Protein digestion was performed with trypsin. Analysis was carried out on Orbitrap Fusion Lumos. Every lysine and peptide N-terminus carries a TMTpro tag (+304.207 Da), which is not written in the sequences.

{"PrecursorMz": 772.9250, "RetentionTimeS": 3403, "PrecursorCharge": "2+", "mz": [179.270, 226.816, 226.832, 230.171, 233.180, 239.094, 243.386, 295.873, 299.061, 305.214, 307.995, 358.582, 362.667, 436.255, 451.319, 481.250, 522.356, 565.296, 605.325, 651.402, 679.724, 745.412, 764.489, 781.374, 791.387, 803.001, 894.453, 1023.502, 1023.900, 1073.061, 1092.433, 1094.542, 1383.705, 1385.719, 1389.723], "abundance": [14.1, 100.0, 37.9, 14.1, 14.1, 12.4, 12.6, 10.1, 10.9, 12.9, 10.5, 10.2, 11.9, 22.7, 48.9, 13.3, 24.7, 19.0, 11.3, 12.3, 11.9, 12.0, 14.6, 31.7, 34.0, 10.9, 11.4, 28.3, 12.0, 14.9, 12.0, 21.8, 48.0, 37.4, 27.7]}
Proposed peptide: METDLQ[Deamidated]AK
Assignment confidence: firm
Runners-up: -
Mods: deamidation on Q6; Chemical formula: C54[13C]14H115N11[15N]4O22S; Theoretical neutral mass: 1543.8413 Da; Error: -3.8 ppm; Share of listed intensity explained: 33%; Bond coverage: 6 of 7; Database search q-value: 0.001; Order not shown by the fragments: T3-D4
Fragment assignments:
451.319: y1
522.356: y2
651.402: y3
764.489: y4
436.255: b1
565.296: b2
781.374: b4
894.453: b5
1023.502: b6
1094.542: b7
305.214: cleaved tag